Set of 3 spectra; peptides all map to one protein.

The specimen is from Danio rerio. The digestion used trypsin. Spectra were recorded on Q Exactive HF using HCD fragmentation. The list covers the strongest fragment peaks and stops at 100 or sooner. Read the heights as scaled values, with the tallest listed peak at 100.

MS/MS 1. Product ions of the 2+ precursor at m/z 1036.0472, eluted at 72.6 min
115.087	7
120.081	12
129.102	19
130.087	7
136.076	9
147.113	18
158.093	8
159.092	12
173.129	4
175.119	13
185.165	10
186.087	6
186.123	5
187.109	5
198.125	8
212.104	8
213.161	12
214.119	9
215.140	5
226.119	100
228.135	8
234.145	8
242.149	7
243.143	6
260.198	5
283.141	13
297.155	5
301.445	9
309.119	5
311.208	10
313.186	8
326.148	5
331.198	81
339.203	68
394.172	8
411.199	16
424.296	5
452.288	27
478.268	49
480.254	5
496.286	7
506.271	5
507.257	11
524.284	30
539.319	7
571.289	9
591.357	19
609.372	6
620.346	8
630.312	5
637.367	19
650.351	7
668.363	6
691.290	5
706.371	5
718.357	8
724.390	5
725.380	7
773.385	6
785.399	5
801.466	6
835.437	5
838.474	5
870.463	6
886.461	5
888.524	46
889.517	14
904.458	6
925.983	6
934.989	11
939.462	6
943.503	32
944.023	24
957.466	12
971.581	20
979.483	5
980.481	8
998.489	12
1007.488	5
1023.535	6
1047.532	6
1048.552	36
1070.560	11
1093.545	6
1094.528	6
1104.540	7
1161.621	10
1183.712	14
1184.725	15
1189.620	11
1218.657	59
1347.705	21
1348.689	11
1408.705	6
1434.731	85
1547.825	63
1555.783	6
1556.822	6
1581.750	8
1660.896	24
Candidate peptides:
  NAPQILSEGLC[Carbamidomethyl]PSILFPSK (0.99)
Annotation:
| m/z | ion |
|---|---|
| 226.119 | int. PQ |
| 1434.731 | y13 |
| 331.198 | y3 |
| 339.203 | int. PQI |
| 1547.825 | y14 |
| 1218.657 | y11 |
| 478.268 | y4 |
| 888.524 | y8 |
| 1048.552 | y9 |
| 943.503 | y17(2+) |
| 524.284 | b5 |
| 452.288 | int. PQIL |
| 1660.896 | y15 |
| 1347.705 | y12 |
| 129.102 | y1-18 |
| 591.357 | y5 |
| 637.367 | b6 |
| 147.113 | y1 |
| 411.199 | b4 |
| 283.141 | b3 |
| 120.081 | imm(F) |
| 507.257 | b5-17 |
| 934.989 | y17-17(2+) |
| 1161.621 | y10 |
| 394.172 | b4-17 |
| 158.093 | a2 |
| 198.125 | int. PQ-28 |
| 234.145 | y2 |
| 313.186 | y3-18 |
| 620.346 | b6-17 |
| 539.319 | int. PQILS |
| 496.286 | a5 |
| 242.149 | int. QI |
| 130.087 | y1-17 |
| 1023.535 | b10 |
| 609.372 | a6 |
| 186.087 | b2 |
| 668.363 | int. PQILSE |
| 506.271 | b5-18 |
| 835.437 | b8-18 |
| 886.461 | y16-17(2+) |
| 297.155 | int. APQ |
| 724.390 | b7 |

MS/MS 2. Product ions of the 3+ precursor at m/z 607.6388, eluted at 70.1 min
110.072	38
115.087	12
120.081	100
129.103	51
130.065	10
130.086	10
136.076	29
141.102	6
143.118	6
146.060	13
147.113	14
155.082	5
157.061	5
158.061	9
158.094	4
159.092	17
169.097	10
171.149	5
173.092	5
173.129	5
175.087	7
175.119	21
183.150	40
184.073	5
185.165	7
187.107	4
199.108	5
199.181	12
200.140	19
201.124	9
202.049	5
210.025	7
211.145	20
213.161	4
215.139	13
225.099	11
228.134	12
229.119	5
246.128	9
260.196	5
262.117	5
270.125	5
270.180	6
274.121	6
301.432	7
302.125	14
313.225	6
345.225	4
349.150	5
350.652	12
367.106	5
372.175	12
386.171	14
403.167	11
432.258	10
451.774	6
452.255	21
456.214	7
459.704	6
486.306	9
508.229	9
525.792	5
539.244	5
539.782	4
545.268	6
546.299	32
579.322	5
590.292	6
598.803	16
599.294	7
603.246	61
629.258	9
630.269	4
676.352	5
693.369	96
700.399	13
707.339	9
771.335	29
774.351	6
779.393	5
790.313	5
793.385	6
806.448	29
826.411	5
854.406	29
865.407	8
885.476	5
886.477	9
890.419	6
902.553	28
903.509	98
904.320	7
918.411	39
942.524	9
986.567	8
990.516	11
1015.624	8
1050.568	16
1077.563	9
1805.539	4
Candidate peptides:
  KPDDM[Oxidation]PAFPIFNSLGR (0.99)
Annotation:
| m/z | ion |
|---|---|
| 120.081 | imm(F) |
| 903.509 | y8 |
| 693.369 | y6 |
| 603.246 | b5 |
| 183.150 | int. PI-28 |
| 918.411 | b8 |
| 546.299 | y5 |
| 771.335 | b7 |
| 854.406 | b8-64 |
| 806.448 | y7 |
| 175.119 | y1 |
| 452.255 | y8(2+) |
| 211.145 | int. PI |
| 1050.568 | y9 |
| 302.125 | b5(2+) |
| 386.171 | b7(2+) |
| 350.652 | b6(2+) |
| 432.258 | y4 |
| 169.097 | int. PA |
| 201.124 | int. SL |
| 707.339 | b7-64 |
| 508.229 | b9(2+) |
| 886.477 | y8-17 |
| 456.214 | b4 |
| 459.704 | b8(2+) |
| 141.102 | int. PA-28 |
| 173.129 | int. SL-28 |
| 349.150 | int. FNS |
| 262.117 | int. FN |
| 539.244 | b5-64 |
| 676.352 | y6-17 |
| 525.792 | y9(2+) |
| 345.225 | y3 |
| 158.094 | y1-17 |

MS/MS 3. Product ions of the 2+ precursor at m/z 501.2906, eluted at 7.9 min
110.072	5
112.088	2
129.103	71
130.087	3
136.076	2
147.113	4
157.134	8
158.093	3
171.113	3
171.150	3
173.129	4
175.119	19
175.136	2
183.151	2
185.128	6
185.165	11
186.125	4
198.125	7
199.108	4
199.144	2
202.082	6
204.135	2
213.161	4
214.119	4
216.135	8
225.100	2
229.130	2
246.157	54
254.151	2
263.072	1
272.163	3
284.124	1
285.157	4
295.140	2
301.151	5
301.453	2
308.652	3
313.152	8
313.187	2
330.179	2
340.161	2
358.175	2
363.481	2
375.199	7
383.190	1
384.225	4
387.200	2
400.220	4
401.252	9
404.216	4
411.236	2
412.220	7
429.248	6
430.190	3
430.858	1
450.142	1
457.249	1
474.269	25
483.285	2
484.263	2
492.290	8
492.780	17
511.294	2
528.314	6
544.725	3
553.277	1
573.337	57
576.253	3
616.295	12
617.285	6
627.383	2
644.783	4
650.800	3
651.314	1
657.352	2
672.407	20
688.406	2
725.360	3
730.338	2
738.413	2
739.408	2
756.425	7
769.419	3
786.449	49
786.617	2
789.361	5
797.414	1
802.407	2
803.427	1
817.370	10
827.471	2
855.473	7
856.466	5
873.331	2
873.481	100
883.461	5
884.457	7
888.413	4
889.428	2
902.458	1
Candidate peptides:
  KSNVVVEAR (0.99)
Annotation:
| m/z | ion |
|---|---|
| 873.481 | y8 |
| 573.337 | y5 |
| 246.157 | y2 |
| 786.449 | y7 |
| 474.269 | y4 |
| 672.407 | y6 |
| 175.119 | y1 |
| 492.780 | parent-17(2+) |
| 401.252 | a4 |
| 492.290 | parent-18(2+) |
| 313.152 | b3-17 |
| 216.135 | b2 |
| 756.425 | b7 |
| 855.473 | y8-18 |
| 412.220 | b4-17 |
| 198.125 | b2-18 |
| 375.199 | y3 |
| 202.082 | int. SN |
| 528.314 | b5 |
| 429.248 | b4 |
| 301.151 | int. SNV |
| 186.125 | int. NV-28 |
| 199.108 | b2-17 |
| 400.220 | int. SNVV |
| 214.119 | int. NV |
| 158.093 | y1-17 |
| 171.150 | int. VV-28 |
| 769.419 | y7-17 |
| 627.383 | b6 |
| 229.130 | y2-17 |
| 313.187 | int. NVV |
| 330.179 | b3 |
| 199.144 | int. VV |
| 411.236 | b4-18 |
| 739.408 | b7-17 |
| 358.175 | y3-17 |
| 112.088 | imm(R-17) |
| 738.413 | b7-18 |
| 827.471 | b8 |

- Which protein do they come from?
  Choline transporter-like protein 2 (slc44a2, A0A8M2BD93).

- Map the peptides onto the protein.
  NAPQILSEGLCPSILFPSK (149-167), KSNVVVEAR (212-220), KPDDMPAFPIFNSLGR (483-498).

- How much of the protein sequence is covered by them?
  44 of 847 residues covered (5%).